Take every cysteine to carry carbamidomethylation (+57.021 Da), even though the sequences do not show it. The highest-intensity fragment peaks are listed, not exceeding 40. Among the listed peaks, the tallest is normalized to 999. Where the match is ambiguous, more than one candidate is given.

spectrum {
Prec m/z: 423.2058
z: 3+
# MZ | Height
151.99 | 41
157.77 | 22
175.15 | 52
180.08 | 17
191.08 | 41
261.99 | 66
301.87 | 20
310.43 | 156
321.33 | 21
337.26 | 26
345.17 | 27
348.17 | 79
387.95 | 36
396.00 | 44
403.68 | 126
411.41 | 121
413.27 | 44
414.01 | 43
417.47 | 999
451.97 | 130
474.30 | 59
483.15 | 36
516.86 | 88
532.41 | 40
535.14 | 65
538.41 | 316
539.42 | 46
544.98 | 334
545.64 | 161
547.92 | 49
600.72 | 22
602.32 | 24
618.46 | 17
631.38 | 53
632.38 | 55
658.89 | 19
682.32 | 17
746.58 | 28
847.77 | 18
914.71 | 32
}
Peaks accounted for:
175.15 y1
180.08 b1
310.43 b5-H2O(2+)
348.17 b3-H2O
417.47 precursor-H2O(3+)
451.97 y7(2+)
483.15 b8(2+)
532.41 y4
538.41 b9-H2O(2+)
544.98 y9(2+)
631.38 y5
746.58 y6
Shortlist:
- (ac)-HGERDVEVER	0.90
Molecular formula: C51H82N18O20 | Calculated monoisotopic mass: 1266.5953 Da | Cleavages seen: 7 of 9 | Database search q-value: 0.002 | Protein: Plectin (PLEC, Q15149) | Measured neutral mass: 1266.596 Da | Residues whose order the peaks leave open: G2-E3, E7-V8

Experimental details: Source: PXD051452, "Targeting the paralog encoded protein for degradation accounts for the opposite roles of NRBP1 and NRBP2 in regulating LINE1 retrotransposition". In terms of species, the sample is from Homo sapiens. Recorded for this sample: strain: MCF-7; material: cells; extract: immunoprecipitate, in-gel trypsin digest. The proteins had been digested by trypsin. Expect fragment mass errors of up to 0.5 m/z.